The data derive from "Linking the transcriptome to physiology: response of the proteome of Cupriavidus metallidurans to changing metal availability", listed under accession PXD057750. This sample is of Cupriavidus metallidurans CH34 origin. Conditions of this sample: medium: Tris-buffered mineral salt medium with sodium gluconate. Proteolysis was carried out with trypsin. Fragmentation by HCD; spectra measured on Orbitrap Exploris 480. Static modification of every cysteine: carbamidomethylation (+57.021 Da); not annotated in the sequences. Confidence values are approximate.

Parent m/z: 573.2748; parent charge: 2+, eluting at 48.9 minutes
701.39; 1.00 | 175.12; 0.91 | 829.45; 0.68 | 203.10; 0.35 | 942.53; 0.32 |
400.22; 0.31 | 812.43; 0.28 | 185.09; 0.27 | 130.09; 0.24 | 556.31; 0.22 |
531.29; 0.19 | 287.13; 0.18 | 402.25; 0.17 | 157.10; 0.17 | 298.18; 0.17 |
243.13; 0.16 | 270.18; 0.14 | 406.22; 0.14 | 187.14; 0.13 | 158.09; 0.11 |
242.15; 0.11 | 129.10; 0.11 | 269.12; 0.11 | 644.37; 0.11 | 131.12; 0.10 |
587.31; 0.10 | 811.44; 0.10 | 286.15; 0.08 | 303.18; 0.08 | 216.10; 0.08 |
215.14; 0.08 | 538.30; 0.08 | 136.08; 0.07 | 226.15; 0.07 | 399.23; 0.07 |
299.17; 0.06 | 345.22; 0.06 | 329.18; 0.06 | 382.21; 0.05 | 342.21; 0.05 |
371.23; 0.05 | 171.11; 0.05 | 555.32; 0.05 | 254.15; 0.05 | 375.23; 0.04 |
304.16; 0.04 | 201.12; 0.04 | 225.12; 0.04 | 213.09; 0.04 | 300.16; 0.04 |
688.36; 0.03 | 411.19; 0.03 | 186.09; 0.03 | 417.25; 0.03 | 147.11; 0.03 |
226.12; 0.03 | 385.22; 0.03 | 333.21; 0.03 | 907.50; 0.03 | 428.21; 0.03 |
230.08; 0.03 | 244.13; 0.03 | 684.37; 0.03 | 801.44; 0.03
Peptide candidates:
- N(+0.98)GGDLTPDSIR (prob. 0.70)
- AEDEGVAVAER (prob. 0.05)
- none of these (prob. 0.25)
The fragments do not clearly separate these candidates.
Observed mass: 1144.535 Da
Ions assigned under the best match: 175.12: y1 | 375.23: y3 | 587.31: y5 | 688.36: y6 | 801.44: y7 | 230.08: b3 | 158.09: y1-NH3